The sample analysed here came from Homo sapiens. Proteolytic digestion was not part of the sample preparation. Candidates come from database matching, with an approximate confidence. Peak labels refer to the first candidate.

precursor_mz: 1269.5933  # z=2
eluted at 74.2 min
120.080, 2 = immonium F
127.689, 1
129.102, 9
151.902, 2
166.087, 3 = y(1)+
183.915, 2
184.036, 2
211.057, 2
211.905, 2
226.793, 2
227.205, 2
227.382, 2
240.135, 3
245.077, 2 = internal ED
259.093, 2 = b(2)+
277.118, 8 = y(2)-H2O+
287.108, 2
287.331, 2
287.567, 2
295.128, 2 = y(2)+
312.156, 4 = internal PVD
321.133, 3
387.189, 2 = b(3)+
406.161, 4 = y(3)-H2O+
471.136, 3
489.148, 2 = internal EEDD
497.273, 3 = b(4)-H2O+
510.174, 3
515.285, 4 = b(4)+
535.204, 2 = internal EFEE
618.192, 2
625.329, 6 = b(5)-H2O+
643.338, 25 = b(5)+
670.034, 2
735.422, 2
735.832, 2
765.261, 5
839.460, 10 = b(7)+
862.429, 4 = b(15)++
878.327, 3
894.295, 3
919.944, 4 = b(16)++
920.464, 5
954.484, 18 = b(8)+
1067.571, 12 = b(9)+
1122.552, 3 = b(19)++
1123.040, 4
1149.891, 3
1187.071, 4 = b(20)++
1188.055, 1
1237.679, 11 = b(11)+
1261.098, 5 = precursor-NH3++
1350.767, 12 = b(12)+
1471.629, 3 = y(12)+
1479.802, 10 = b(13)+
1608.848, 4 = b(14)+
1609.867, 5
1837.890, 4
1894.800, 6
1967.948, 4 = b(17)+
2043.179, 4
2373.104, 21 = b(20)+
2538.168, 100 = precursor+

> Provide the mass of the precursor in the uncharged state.
Result 2537.172 Da; calc: (m/z − 1.00728) × 2.

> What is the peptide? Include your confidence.
(+42.01)-SEKKQPVDLGLLEEDDEFEEF, very strong, 99%

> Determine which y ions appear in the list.
y1, y2 and y12.

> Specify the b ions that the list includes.
b2, b3, b4, b5, b7, b8, b9, b11, b12, b13, b14, b15, b16, b17, b19 and b20.